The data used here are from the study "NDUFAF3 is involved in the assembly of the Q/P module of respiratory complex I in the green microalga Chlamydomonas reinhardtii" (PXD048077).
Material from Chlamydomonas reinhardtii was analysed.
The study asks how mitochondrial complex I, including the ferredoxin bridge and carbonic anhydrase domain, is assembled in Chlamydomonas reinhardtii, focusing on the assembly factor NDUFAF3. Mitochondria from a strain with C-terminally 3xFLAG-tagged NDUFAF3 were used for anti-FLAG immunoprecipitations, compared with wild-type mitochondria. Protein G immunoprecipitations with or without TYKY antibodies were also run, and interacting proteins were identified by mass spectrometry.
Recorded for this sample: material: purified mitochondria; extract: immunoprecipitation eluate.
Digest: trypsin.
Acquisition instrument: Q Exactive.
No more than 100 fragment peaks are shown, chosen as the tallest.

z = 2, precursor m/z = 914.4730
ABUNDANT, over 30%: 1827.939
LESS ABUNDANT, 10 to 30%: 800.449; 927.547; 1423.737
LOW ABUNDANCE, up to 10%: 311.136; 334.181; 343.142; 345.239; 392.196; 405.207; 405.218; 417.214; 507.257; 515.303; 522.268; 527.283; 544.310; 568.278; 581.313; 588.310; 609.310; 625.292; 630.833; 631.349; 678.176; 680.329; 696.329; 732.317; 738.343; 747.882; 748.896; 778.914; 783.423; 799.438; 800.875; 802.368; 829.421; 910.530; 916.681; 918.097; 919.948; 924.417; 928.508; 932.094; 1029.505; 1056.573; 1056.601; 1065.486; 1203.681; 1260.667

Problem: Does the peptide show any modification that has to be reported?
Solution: Modifications to report: none.

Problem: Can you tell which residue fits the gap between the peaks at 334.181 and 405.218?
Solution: The separation is 71.037, consistent with alanine (A) at residue mass 71.037.

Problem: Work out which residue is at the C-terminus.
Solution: Arginine [R].

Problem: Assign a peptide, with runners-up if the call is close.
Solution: GIYAYGFEKPSAIQQR - 90% or GLYAYGFEKPSAIQQR - 5%
I/L variants: identical fragment masses.

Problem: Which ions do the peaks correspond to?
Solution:
- 1827.939: precursor
- 927.547: y_8
- 1423.737: y_12
- 799.438: y_7
- 334.181: b_3
- 1260.667: y_11
- 625.292: b_6
- 1056.573: y_9
- 405.218: b_4
- 747.882: y_13^2
- 829.421: y_14^2
- 1029.505: b_9
- 630.833: y_11^2
- 544.310: y_4
- 568.278: b_5